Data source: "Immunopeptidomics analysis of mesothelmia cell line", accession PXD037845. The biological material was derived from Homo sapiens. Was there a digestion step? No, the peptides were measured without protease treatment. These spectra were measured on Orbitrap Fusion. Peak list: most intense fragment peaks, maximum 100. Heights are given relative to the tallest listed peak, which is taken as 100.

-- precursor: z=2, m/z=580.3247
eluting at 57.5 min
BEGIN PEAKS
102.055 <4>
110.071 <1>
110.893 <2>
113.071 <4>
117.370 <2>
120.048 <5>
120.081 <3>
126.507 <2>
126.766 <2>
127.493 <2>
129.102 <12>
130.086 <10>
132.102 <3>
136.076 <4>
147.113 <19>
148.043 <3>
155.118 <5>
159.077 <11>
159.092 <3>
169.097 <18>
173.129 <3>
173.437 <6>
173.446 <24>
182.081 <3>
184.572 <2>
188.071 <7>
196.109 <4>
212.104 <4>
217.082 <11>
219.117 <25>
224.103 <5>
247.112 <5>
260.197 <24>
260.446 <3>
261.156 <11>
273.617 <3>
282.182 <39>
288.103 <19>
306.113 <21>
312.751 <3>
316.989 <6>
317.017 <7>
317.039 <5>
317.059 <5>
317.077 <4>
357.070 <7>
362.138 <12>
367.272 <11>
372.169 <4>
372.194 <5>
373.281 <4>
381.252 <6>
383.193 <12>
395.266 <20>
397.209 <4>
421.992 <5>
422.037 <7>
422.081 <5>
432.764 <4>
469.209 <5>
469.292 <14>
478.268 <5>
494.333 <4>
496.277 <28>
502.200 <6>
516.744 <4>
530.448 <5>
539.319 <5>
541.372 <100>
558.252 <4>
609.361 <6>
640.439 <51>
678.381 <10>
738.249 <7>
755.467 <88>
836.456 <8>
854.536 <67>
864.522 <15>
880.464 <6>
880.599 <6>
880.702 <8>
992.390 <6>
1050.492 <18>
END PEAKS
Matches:
1. GTM[Oxidation]VDVPALIK 99%
Molecular formula: C51H90N12O16S | Error: +2.6 ppm | Share of listed intensity explained: 61% | Source protein: Death-associated protein kinase 1 (DAPK1, P53355) | Protein's organism: Homo sapiens | Precursor neutral mass: 1158.635 Da | Order not fixed by the main ion series: G1-T2, P7-A8
Annotated peaks: 147.11 y1, 260.20 y2, 373.28 y3, 541.37 y5, 640.44 y6, 755.47 y7, 854.54 y8, 159.08 b2, 306.11 b3, 129.10 y1-H2O, 130.09 y1-NH3, 288.10 b3-H2O, 502.20 b5-H2O, 836.46 b9-CH4SO, 169.10 int PA, 219.12 int M[Oxidation]V-CO, 247.11 int M[Oxidation]V, 282.18 int PAL, 362.14 int M[Oxidation]VD, 381.25 int VPAL, 383.19 int DVPA, 395.27 int PALI